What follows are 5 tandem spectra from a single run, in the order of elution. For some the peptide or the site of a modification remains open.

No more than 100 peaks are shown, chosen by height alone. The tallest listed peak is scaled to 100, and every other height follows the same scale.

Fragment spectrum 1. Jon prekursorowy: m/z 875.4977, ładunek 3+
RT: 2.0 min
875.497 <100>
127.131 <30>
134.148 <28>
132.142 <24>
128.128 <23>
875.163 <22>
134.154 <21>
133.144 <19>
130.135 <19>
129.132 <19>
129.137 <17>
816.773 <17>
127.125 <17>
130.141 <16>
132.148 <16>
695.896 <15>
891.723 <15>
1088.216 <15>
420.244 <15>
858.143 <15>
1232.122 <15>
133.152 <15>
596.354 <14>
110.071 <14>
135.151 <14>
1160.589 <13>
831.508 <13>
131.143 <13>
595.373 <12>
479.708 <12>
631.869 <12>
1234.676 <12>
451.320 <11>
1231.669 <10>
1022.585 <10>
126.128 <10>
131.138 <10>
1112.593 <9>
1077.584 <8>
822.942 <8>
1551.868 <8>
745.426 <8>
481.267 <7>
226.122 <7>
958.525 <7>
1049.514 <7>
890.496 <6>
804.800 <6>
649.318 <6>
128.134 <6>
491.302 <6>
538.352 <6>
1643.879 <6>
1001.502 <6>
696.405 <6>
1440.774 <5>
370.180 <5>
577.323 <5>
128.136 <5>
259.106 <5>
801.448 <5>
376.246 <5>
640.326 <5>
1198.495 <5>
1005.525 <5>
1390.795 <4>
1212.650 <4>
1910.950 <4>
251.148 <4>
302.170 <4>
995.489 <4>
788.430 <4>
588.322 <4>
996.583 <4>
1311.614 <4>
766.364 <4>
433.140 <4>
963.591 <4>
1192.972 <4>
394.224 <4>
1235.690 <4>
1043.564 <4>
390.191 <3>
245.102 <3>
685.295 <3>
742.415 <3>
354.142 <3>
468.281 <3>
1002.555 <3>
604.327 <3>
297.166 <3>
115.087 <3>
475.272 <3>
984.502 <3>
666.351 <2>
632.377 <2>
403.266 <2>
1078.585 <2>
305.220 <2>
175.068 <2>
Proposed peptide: [+304.2071]-DK[+304.2071]QPNAQPQYLHGSK[+304.2071] isolated at M+1, almost certain
Molecular formula: C98[13C]21H190N26[15N]6O33; From protein: Cytoplasmic FMR1-interacting protein 1 (CYFIP1, Q7L576); Protein positions: 878-892
Peak annotations:
ion	m/z
y(1)	451.32
y(2)	538.35
y(3)	595.37
y(12)	1643.88
b(1)	420.24
b(5)^2+	596.35
b(6)^2+	631.87
b(7)	1390.80
b(7)^2+	695.90
b(13)^2+	1043.56
precursor^3+	875.16
imm. H	110.07
tag reporter	126.13
tag reporter	127.13
tag reporter	127.13
tag reporter	128.13
tag reporter	128.13
tag reporter	128.14
tag reporter	129.13
tag reporter	129.14
tag reporter	130.14
tag reporter	130.14
tag reporter	131.14
tag reporter	131.14
tag reporter	132.14
tag reporter	132.15
tag reporter	133.14
tag reporter	133.15
tag reporter	134.15
tag reporter	134.15
tag reporter	135.15
b(6)^2+ isotope	632.38
precursor^3+ isotope	875.50

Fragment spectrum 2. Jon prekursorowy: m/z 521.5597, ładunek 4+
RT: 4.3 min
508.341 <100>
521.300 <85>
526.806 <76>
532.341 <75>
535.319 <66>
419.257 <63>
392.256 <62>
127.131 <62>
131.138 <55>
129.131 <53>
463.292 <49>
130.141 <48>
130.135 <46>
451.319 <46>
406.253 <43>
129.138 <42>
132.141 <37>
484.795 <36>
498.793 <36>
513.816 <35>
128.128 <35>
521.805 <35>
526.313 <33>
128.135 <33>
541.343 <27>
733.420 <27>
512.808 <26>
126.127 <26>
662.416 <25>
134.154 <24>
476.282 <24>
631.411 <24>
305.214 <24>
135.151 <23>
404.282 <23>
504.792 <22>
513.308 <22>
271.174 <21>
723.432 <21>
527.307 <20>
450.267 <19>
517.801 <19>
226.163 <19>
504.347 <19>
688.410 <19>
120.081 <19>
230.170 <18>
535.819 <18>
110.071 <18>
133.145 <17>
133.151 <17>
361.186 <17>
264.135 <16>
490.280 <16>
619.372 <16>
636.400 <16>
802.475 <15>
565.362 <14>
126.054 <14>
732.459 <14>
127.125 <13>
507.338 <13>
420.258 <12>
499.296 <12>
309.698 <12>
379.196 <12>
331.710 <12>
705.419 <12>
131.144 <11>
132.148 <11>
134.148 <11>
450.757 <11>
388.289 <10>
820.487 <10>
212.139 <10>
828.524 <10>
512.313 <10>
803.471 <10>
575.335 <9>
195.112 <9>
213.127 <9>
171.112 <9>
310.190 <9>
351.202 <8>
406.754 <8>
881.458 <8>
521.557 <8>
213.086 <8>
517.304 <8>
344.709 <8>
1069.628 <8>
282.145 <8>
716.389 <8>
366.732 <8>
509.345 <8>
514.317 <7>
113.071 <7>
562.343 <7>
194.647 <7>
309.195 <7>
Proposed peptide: none found

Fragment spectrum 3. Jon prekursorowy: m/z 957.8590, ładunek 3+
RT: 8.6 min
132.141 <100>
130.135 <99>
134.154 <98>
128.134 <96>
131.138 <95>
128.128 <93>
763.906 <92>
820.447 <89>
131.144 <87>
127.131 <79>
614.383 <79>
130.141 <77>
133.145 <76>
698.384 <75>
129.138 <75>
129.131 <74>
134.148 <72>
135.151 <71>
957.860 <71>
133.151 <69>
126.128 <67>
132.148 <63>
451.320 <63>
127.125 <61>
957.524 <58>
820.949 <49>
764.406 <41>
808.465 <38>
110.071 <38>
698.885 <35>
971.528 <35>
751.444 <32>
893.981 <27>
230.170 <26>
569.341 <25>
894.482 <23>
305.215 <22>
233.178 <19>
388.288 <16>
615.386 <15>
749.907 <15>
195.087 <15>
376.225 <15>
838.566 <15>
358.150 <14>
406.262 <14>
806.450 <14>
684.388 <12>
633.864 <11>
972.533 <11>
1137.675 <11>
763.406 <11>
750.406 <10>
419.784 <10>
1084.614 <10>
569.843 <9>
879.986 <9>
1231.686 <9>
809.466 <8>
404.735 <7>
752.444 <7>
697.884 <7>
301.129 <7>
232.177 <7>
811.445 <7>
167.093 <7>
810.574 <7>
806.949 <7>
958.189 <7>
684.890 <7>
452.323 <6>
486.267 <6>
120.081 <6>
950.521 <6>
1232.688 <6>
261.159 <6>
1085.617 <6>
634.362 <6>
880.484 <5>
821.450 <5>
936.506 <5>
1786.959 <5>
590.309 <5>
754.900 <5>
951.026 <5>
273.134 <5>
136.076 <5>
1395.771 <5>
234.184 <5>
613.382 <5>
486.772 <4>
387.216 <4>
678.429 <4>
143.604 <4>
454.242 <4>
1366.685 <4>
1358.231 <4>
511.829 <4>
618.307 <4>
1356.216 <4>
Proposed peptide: [+304.2071]-TK[+304.2071]PSDEEMLFIYGHYK[+304.2071] isolated at M+1, almost certain
Molecular formula: C114[13C]21H207N23[15N]6O36S; From protein: Acyl-CoA-binding protein (DBI, P07108); Protein positions: 18-33
Peak annotations:
ion	m/z
y(1)	451.32
y(2)	614.38
y(3)	751.44
y(3)^2+	376.23
y(4)	808.47
y(4)^2+	404.74
y(5)	971.53
y(5)^2+	486.27
y(6)	1084.61
y(7)	1231.69
b(1)	406.26
b(2)	838.57
b(2)^2+	419.78
b(4)^2+	511.83
b(5)	1137.68
b(5)^2+	569.34
b(6)^2+	633.86
b(7)	1395.77
b(7)^2+	698.38
b(8)^2+	763.91
b(9)^2+	820.45
b(10)	1786.96
b(10)^2+	893.98
b(11)^2+	950.52
b(8)-18^2+	754.90
b(9)-18^2+	811.45
a(2)	810.57
precursor^3+	957.52
internal GH-28	167.09
internal GH	195.09
internal LF	261.16
internal HY-28	273.13
internal HY	301.13
internal YGH	358.15
imm. H	110.07
imm. F	120.08
imm. Y	136.08
intact tag	305.22
tag reporter	126.13
tag reporter	127.13
tag reporter	127.13
tag reporter	128.13
tag reporter	128.13
tag reporter	129.13
tag reporter	129.14
tag reporter	130.14
tag reporter	130.14
tag reporter	131.14
tag reporter	131.14
tag reporter	132.14
tag reporter	132.15
tag reporter	133.15
tag reporter	133.15
tag reporter	134.15
tag reporter	134.15
tag reporter	135.15
y(1) isotope	452.32
y(5)^2+ isotope	486.77
b(5)^2+ isotope	569.84
y(2) isotope	615.39
b(6)^2+ isotope	634.36
b(7)^2+ isotope	698.89
y(3) isotope	752.44
b(8)^2+ isotope	764.41
y(4) isotope	809.47
b(9)^2+ isotope	820.95
b(9)^2+ 2nd isotope	821.45
b(10)^2+ isotope	894.48
b(11)^2+ isotope	951.03
precursor^3+ isotope	957.86
precursor^3+ 2nd isotope	958.19
y(5) isotope	972.53
y(6) isotope	1085.62
y(7) isotope	1232.69

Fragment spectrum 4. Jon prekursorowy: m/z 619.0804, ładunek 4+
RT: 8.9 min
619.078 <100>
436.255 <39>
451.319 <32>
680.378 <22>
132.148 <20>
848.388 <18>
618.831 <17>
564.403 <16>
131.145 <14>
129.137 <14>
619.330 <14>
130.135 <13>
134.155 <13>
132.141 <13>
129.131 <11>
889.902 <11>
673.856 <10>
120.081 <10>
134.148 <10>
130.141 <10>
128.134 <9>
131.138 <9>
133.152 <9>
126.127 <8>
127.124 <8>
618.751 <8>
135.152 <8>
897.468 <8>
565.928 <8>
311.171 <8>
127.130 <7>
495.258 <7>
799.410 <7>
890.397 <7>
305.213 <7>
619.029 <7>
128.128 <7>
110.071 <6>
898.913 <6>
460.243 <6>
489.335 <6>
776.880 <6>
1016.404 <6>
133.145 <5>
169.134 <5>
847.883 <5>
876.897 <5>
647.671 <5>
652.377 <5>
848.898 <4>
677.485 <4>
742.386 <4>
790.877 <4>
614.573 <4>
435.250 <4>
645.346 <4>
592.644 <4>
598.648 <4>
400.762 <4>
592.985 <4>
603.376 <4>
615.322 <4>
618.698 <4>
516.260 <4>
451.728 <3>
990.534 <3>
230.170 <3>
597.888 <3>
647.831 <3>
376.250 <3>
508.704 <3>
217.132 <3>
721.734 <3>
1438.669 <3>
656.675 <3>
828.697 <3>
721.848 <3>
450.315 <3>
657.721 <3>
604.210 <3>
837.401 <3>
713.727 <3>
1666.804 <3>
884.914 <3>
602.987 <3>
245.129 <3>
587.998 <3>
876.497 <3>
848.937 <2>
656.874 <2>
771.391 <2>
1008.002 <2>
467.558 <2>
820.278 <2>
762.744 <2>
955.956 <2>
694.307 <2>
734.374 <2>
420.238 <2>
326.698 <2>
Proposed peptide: [+304.2071]-MPFPVNHGASSEDTLLK[+304.2071] with a sodium ion in place of a proton (+21.982 Da); the site is not settled, highly likely
From protein: Ubiquitin carboxyl-terminal hydrolase isozyme L1 (UCHL1, P09936); Protein positions: 179-195
Peak annotations:
ion	m/z
y(1)	451.32
y(2)	564.40
y(3)	677.49
y(9)^2+	645.35
y(10)^2+	673.86
y(11)^2+	742.39
y(11)^3+	495.26
y(12)^2+	799.41
y(13)^2+	848.94
y(14)^2+	897.47
y(14)^3+	598.65
y(15)^3+	647.67
b(1)	436.26
b(3)	680.38
b(5)	876.50
b(6)	990.53
b(12)^2+	790.88
b(13)^2+	848.39
b(14)^2+	898.91
b(14)-18^2+	889.90
a(3)	652.38
precursor-18^4+	614.57
precursor^4+	619.08
internal PF-28	217.13
internal PF	245.13
internal PVN	311.17
imm. H	110.07
imm. F	120.08
intact tag	305.21
tag reporter	126.13
tag reporter	127.12
tag reporter	127.13
tag reporter	128.13
tag reporter	128.13
tag reporter	129.13
tag reporter	129.14
tag reporter	130.14
tag reporter	130.14
tag reporter	131.14
tag reporter	131.15
tag reporter	132.14
tag reporter	132.15
tag reporter	133.15
tag reporter	133.15
tag reporter	134.15
tag reporter	134.16
tag reporter	135.15
precursor^4+ isotope	619.33
b(14)-18^2+ isotope	890.40

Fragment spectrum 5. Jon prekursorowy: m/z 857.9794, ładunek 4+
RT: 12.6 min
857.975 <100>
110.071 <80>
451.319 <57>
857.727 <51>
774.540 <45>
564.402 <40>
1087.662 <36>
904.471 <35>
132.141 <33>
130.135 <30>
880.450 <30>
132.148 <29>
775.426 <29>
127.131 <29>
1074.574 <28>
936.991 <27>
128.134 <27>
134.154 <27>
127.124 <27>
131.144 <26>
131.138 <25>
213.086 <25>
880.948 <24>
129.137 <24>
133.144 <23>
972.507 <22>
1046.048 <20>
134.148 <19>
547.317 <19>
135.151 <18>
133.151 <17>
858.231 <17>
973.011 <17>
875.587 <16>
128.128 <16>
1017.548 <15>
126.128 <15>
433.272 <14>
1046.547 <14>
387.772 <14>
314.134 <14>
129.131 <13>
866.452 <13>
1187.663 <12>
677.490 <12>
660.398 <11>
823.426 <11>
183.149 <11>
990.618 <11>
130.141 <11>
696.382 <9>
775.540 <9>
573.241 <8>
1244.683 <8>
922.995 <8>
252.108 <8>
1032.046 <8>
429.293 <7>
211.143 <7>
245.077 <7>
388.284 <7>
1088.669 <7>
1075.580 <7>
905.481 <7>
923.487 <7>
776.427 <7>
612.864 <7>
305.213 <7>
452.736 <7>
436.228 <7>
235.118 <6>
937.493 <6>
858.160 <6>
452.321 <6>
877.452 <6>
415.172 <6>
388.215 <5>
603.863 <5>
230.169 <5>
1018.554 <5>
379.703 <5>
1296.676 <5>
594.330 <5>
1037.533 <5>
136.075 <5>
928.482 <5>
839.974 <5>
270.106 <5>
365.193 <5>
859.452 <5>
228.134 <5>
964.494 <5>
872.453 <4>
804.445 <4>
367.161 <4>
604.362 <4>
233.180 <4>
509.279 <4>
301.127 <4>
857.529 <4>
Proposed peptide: [+304.2071]-QNLDELGIGTYHNIAFIHPDTPIIK[+304.2071] isolated at M+1, almost certain
Molecular formula: C145[13C]14H249N35[15N]4O44; From protein: 5'-AMP-activated protein kinase subunit gamma-2 (PRKAG2, Q9UGJ0); Protein positions: 423-447
Peak annotations:
ion	m/z
y(1)	451.32
y(2)	564.40
y(3)	677.49
y(4)	774.54
y(4)^2+	387.77
y(5)	875.59
y(6)	990.62
y(7)	1087.66
y(8)^2+	612.86
y(19)^3+	804.45
b(1)	433.27
b(2)	547.32
b(3)	660.40
b(4)	775.43
b(5)	904.47
b(6)	1017.55
b(7)	1074.57
b(8)	1187.66
b(9)	1244.68
b(12)^2+	823.43
b(13)^2+	880.45
b(14)^2+	936.99
b(15)^2+	972.51
b(16)^2+	1046.05
y(5)-18^2+	429.29
y(8)-18^2+	603.86
b(14)-17^2+	928.48
b(16)-17^2+	1037.53
precursor^4+	857.73
internal PI-28	183.15
internal PI	211.14
internal PD	213.09
internal NL	228.13
internal HP	235.12
internal DE	245.08
internal HN	252.11
internal YH	301.13
internal PDT	314.13
internal HNI	365.19
internal YHN	415.17
internal HNIA	436.23
imm. H	110.07
imm. Y	136.08
intact tag	305.21
tag reporter	126.13
tag reporter	127.12
tag reporter	127.13
tag reporter	128.13
tag reporter	128.13
tag reporter	129.13
tag reporter	129.14
tag reporter	130.14
tag reporter	130.14
tag reporter	131.14
tag reporter	131.14
tag reporter	132.14
tag reporter	132.15
tag reporter	133.14
tag reporter	133.15
tag reporter	134.15
tag reporter	134.15
tag reporter	135.15
y(1) isotope	452.32
y(8)-18^2+ isotope	604.36
y(4) isotope	775.54
b(4) isotope	776.43
precursor^4+ isotope	857.98
precursor^4+ 2nd isotope	858.23
b(13)^2+ isotope	880.95
b(5) isotope	905.48
b(14)^2+ isotope	937.49
b(15)^2+ isotope	973.01
b(6) isotope	1018.55
b(16)^2+ isotope	1046.55
b(7) isotope	1075.58
y(7) isotope	1088.67

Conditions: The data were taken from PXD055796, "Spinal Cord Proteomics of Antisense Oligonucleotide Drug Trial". Derived from Homo sapiens. Sample conditions: run type: fraction series; material: spinal cord tissue; extract: high-pH reversed-phase peptide fraction; fraction: 05. Enzyme used for proteolysis: trypsin. Spectra were acquired by HCD fragmentation; the instrument was Orbitrap Astral.